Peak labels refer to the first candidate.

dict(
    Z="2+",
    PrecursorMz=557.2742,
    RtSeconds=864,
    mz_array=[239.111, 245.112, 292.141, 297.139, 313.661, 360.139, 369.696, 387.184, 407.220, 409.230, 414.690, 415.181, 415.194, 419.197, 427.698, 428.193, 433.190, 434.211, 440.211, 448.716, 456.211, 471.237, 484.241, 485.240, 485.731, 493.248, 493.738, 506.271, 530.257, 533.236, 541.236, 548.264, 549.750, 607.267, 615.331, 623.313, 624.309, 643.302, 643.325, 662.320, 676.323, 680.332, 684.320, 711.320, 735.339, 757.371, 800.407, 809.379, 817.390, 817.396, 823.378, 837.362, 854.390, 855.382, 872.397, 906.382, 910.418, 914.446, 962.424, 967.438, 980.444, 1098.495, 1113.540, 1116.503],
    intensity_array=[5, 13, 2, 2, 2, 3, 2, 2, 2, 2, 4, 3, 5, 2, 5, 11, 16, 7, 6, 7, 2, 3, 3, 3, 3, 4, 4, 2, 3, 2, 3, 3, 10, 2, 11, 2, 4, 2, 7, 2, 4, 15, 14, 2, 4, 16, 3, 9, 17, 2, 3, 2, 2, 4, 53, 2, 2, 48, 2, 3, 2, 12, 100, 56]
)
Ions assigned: 434.211 (b5), 448.716 (y10-H2O++), 484.241 (y11-H2O++), 493.248 (y11++), 530.257 (b7-H2O), 548.264 (b7), 623.313 (y7), 662.320 (y8-H2O), 676.323 (b9), 680.332 (y8), 817.396 (y9), 823.378 (b10), 910.418 (b11), 914.446 (y10), 967.438 (b12), 1113.540 (prec)
Peptide: GAAPHGGGAFSGK (prob. 0.99)
Elemental formula: C48H72N16O15; Monoisotopic mass: 1112.5363 Da; Cleavages seen: 10 of 12; Protein: Methionine adenosyltransferase (metK, A0A0H3C5U2); Species: Caulobacter vibrioides; Precursor neutral mass: 1112.534 Da; Specificity: one end was not made by the enzyme

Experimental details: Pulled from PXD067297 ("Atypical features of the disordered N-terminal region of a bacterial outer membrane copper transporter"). Sample origin: Caulobacter vibrioides NA1000. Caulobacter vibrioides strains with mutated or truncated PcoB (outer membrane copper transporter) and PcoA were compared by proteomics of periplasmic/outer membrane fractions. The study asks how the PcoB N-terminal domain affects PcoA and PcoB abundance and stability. Protease used: trypsin. Data acquired on timsTOF Pro.